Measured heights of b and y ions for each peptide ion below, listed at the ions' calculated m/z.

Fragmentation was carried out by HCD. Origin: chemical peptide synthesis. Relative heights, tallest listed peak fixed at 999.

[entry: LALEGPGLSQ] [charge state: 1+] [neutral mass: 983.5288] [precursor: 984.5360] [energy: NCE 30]
MZ;rel_int;annotation
147.076;70;y1
185.128;100;b2
234.108;210;y2
298.213;60;b3
347.193;50;y3
427.255;40;b4
501.267;999;y5
558.288;779;y6
638.351;230;b7
687.331;100;y7
751.435;140;b8
800.415;80;y8
838.467;70;b9
//

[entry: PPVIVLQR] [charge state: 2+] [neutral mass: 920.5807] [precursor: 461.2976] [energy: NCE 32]
MZ;rel_int;annotation
175.119;110;y1
195.113;60;b2
294.181;100;b3
303.178;40;y2
407.265;70;b4
412.771;619;y7^2
416.262;160;y3
506.334;50;b5
515.330;380;y4
619.418;20;b6
628.414;919;y5
727.482;460;y6
824.535;999;y7
//

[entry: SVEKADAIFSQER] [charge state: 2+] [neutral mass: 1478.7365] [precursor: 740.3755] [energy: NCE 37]
MZ;rel_int;annotation
175.119;260;y1
187.108;320;b2
304.162;40;y2
316.150;40;b3
432.220;30;y3
515.282;80;b5
519.252;160;y4
582.804;110;y10^2
630.309;40;b6
666.321;390;y5
701.346;30;b7
779.405;290;y6
850.442;709;y7
965.469;619;y8
1036.506;999;y9
1164.601;240;y10
1293.643;190;y11
//

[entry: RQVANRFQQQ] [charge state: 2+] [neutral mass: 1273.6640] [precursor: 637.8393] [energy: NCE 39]
MZ;rel_int;annotation
147.076;832;y1
275.135;222;y2
285.167;388;b2
363.212;777;b6^2
384.235;666;b3
403.194;55;y3
436.746;222;b7^2
455.272;721;b4
500.775;500;b8^2
564.805;444;b9^2
569.315;721;b5
706.363;333;y5
820.406;166;y6
872.485;55;b7
891.443;610;y7
990.512;999;y8
1118.570;721;y9
//

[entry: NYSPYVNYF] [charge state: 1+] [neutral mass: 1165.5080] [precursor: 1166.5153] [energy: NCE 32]
MZ;rel_int;annotation
166.086;30;y1
278.114;999;b2
329.150;220;y2
365.146;360;b3
443.193;60;y3
462.198;160;b4
542.261;60;y4
625.262;140;b5
724.330;290;b6
802.377;410;y6
838.373;40;b7
889.409;50;y7
//

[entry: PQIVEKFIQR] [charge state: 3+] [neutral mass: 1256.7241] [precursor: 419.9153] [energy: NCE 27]
MZ;rel_int;annotation
175.119;130;y1
208.634;10;y3^2
226.119;619;b2
282.169;150;y4^2
303.178;360;y2
339.203;340;b3
346.216;140;y5^2
410.737;110;y6^2
416.262;699;y3
421.742;100;b7^2
438.271;200;b4
460.272;280;y7^2
516.814;769;y8^2
563.330;999;y4
567.314;140;b5
580.843;350;y9^2
691.425;190;y5
695.409;60;b6
820.468;230;y6
919.536;130;y7
//

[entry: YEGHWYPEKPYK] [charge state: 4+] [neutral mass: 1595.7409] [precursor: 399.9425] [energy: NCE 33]
MZ;rel_int;annotation
147.113;599;y1
204.118;180;y3^2
244.100;30;b4^2
254.478;20;y6^3
268.166;30;y4^2
293.113;40;b2
310.176;490;y2
337.140;20;b5^2
381.213;240;y6^2
407.229;999;y3
416.545;80;y9^3
435.552;50;y10^3
462.745;40;y7^2
478.566;10;y11^3
487.194;140;b4
535.324;210;y4
555.785;20;y8^2
624.314;10;y9^2
664.366;130;y5
673.273;220;b5
761.419;280;y6
836.336;80;b6
924.483;30;y7
//

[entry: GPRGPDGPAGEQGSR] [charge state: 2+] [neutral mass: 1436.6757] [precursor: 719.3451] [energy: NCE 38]
MZ;rel_int;annotation
155.081;60;b2
175.119;100;y1
311.183;140;b3
319.172;40;y3
368.204;30;b4
431.712;20;b10^2
447.231;130;y4
535.747;10;y11^2
564.257;30;y12^2
576.274;10;y5
580.284;819;b6
633.295;60;y6
637.305;60;b7
642.308;30;y13^2
690.834;10;y14^2
704.332;30;y7
801.385;120;y8
805.395;50;b9
858.406;999;y9
862.417;40;b10
973.433;40;y10
991.459;100;b11
1070.486;80;y11
1119.518;10;b12
1127.508;200;y12
1176.539;20;b13
1263.571;10;b14
//

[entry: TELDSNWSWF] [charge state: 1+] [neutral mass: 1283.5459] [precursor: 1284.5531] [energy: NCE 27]
MZ;rel_int;annotation
231.098;210;b2
344.182;150;b3
352.166;230;y2
459.209;290;b4
546.241;250;b5
660.284;390;b6
846.363;999;b7
933.395;430;b8
1054.463;60;y8
1119.474;250;b9
//

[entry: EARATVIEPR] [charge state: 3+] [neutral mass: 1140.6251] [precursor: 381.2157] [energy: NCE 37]
MZ;rel_int;annotation
136.589;20;y2^2
175.119;340;y1
272.172;999;y2
357.188;50;b3
401.214;120;y3
428.225;30;b4
484.264;30;b9^2
514.298;240;y4
529.273;160;b5
613.367;30;y5
628.341;90;b6
714.414;10;y6
741.425;10;b7
//

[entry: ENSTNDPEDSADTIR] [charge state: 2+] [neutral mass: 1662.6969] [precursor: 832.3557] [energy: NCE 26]
MZ;rel_int;annotation
175.119;90;y1
244.093;80;b2
288.203;40;y2
331.125;80;b3
389.251;90;y3
432.173;20;b4
502.238;80;y9^2
504.278;90;y4
546.215;30;b5
559.752;20;y10^2
575.315;60;y5
616.773;20;y11^2
661.242;140;b6
662.347;130;y6
667.297;30;y12^2
710.813;100;y13^2
777.374;130;y7
887.338;10;b8
906.416;50;y8
1002.365;10;b9
1003.469;999;y9
1118.496;220;y10
1232.539;160;y11
1333.587;60;y12
1420.619;40;y13
//

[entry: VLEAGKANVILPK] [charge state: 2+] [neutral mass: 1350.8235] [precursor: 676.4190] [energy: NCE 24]
MZ;rel_int;annotation
147.113;20;y1
213.160;150;b2
244.166;999;y2
342.202;100;b3
357.250;190;y3
413.239;60;b4
441.756;20;b9^2
470.261;10;b5
470.334;20;y4
498.298;20;b10^2
505.821;100;y10^2
570.343;320;y11^2
598.356;50;b6
626.885;150;y12^2
669.393;40;b7
683.445;40;y6
754.482;140;y7
783.436;20;b8
882.504;100;b9
939.599;190;y9
995.588;180;b10
1010.636;140;y10
1108.672;629;b11
1139.678;130;y11
//

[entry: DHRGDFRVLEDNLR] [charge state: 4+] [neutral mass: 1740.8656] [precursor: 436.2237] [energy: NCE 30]
MZ;rel_int;annotation
175.119;714;y1
205.101;285;b3^2
253.093;428;b2
288.203;714;y2
291.125;428;b5^2
295.476;285;b7^3
366.193;285;b9^3
402.246;856;y3
409.207;571;b10^3
442.710;285;b7^2
447.550;571;b11^3
466.216;285;b4
492.244;285;b8^2
497.267;999;y12^3
517.273;856;y4
542.953;428;y13^3
548.786;428;b9^2
581.322;999;y9^2
613.307;714;b10^2
667.347;143;y11^2
670.821;571;b11^2
727.842;143;b12^2
//